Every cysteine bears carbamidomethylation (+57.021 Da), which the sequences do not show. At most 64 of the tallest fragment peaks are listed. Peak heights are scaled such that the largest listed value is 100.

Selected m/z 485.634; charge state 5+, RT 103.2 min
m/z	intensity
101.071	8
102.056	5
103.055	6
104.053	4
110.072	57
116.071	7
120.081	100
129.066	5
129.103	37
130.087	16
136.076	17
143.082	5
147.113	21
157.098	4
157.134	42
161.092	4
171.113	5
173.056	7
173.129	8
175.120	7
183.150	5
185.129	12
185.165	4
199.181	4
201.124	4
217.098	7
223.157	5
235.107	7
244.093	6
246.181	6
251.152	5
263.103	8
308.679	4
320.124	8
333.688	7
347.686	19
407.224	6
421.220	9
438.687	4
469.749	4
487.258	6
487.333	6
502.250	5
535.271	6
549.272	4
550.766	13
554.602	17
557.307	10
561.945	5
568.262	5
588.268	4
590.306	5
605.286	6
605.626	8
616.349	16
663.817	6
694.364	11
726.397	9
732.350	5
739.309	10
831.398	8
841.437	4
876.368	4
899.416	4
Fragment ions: 147.113 is y1, 739.309 is y7, 876.368 is y8, 438.687 is y8(2+), 663.817 is y12(2+), 732.350 is y13(2+), 831.398 is y15(2+), 554.602 is y15(3+), 185.129 is b2, 129.103 is y1-H2O, 130.087 is y1-NH3, 116.071 is y2-NH3(2+), 157.134 is a2, 101.071 is internal GA-CO, 129.066 is internal GA, 173.056 is internal DG, 173.129 is internal LS-CO, 201.124 is internal LS, 223.157 is internal HL-CO, 235.107 is internal FD-CO, 244.093 is internal DGA, 251.152 is internal HL, 263.103 is internal FD, 320.124 is internal FDG, 110.072 is imm H, 120.081 is imm F
Suggested sequence: AIFDGASTPTHHLSLHSDDSSTK
Probability: 90%
Alternative assignments: none
Molecular formula: C103H158N30O38
Matched intensity: 62%
Cleavages seen: 7 of 22
From protein: Cerebral cavernous malformations 2 protein (CCM2, Q9BSQ5)
Organism: Homo sapiens
Measured neutral mass: 2423.134 Da

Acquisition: The specimen is from Homo sapiens. Recorded for this sample: material: cells; extract: HLA class I bound peptides (immunoprecipitation); fraction: SCX fraction 3. Fragmentation was carried out by HCD.